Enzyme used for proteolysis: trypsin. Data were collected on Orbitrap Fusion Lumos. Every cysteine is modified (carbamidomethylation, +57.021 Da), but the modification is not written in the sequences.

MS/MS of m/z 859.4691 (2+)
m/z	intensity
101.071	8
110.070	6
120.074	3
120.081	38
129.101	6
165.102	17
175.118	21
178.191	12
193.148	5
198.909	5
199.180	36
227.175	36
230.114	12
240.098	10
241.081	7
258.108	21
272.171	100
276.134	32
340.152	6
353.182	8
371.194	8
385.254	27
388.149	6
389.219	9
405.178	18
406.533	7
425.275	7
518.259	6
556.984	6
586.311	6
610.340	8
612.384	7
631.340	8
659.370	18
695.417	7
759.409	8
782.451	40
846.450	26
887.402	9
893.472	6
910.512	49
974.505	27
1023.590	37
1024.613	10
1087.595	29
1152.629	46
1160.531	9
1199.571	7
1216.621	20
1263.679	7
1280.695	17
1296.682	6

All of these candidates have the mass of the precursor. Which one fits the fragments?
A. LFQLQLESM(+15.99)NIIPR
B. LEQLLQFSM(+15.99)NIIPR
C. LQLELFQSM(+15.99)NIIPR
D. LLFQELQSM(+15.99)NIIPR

Answer: D
Matched fragment ions of the b and y series: 8 for A, 7 for B, 7 for C and 11 for D.

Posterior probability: 0.99
Assigned peaks:
  101.071 Q immonium
  120.081 F immonium
  175.118 y1
  199.180 a2
  227.175 b2
  230.114 internal-QE-28
  240.098 internal-QE-18
  258.108 internal-QE
  272.171 y2
  276.134 internal-FQ
  353.182 internal-QEL-18
  371.194 internal-QEL
  385.254 y3
  389.219 internal-LFQ
  405.178 internal-FQE
  518.259 internal-LFQE
  612.384 y5
  631.340 b5
  695.417 y6-64
  759.409 y6
  782.451 y7-64
  846.450 y7
  910.512 y8-64
  974.505 y8
  1023.590 y9-64
  1087.595 y9
  1152.629 y10-64
  1216.621 y10
  1280.695 y11-64